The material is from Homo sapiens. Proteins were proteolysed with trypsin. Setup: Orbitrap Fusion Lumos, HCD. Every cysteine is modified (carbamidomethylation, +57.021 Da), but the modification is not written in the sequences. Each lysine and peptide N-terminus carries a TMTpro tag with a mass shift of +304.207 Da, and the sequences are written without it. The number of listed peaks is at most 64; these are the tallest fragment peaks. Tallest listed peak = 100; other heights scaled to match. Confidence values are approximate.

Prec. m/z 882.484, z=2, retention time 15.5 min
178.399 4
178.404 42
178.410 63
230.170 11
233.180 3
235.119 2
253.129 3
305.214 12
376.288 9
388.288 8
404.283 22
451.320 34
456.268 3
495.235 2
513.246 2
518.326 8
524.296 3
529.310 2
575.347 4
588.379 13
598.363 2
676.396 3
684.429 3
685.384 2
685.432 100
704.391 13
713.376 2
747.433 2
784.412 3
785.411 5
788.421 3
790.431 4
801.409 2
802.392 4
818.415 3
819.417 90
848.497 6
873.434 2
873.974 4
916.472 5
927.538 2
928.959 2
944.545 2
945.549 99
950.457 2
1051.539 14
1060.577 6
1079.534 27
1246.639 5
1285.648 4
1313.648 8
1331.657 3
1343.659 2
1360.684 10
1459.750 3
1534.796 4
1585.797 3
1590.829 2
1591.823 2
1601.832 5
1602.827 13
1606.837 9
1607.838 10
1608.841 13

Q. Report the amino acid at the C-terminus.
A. K (lysine).

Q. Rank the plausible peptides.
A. VNGEDPYPHK (99%)

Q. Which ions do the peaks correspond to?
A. y3 685.432 | y5 945.549 | b5 819.417 | y1 451.320 | b7 1079.534 | b1 404.283 | a7 1051.539 | y2 588.379 | b4 704.391 | cleaved tag 305.214 | y9 1360.684 | a1 376.288 | b2 518.326 | b9 1313.648 | y6 1060.577 | y4 848.497 | y8 1246.639 | b6 916.472 | b3 575.347 | b5-NH3 802.392 | p-NH3^2 873.974 | a9 1285.648 | a4 676.396 | internal PYPH 495.235 | b5-H2O 801.409 | internal PH 235.119 | y9-NH3 1343.659

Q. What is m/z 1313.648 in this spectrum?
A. m/z: 1313.648 | Ion: b9 | Description: the first 9 residues (VNGEDPYPH), charge 1+